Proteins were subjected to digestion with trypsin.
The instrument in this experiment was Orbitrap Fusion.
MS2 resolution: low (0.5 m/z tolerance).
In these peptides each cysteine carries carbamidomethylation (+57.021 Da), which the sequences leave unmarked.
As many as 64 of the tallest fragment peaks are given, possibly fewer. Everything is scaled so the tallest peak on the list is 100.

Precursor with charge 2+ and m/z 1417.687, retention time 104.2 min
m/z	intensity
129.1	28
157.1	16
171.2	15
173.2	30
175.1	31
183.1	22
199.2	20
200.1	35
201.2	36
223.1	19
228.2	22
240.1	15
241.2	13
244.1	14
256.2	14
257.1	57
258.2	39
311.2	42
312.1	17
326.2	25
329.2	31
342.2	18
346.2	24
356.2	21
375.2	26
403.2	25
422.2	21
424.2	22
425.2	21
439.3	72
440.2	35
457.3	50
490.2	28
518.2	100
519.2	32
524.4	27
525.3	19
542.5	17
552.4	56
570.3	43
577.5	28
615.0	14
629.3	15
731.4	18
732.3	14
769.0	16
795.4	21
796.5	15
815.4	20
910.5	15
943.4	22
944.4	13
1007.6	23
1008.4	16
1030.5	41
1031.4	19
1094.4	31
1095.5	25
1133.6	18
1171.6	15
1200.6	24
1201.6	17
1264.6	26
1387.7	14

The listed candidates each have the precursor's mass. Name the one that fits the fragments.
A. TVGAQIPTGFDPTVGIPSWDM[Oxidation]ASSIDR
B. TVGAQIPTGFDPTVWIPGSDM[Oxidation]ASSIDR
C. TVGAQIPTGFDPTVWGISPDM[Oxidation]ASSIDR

C, namely TVGAQIPTGFDPTVWGISPDM[Oxidation]ASSIDR. A count of matched b and y ions gives 11 for A, 12 for B and 14 for C.

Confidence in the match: 99%
Fragment assignments: b5-H2O at 439.3; b6-H2O at 552.4; b5 at 457.3; b6 at 570.3; b4-H2O at 311.2; b2 at 201.2; y10 at 1094.4; b4 at 329.2; y1 at 175.1; a2 at 173.2; y4 at 490.2; y5 at 577.5; y12 at 1264.6; y10 iso1 at 1095.5; y3 at 403.2; y9 at 1007.6; b2-H2O at 183.1; y7 at 795.4; y9 iso1 at 1008.4; y1-H2O at 157.1; y8 at 910.5; b3-H2O at 240.1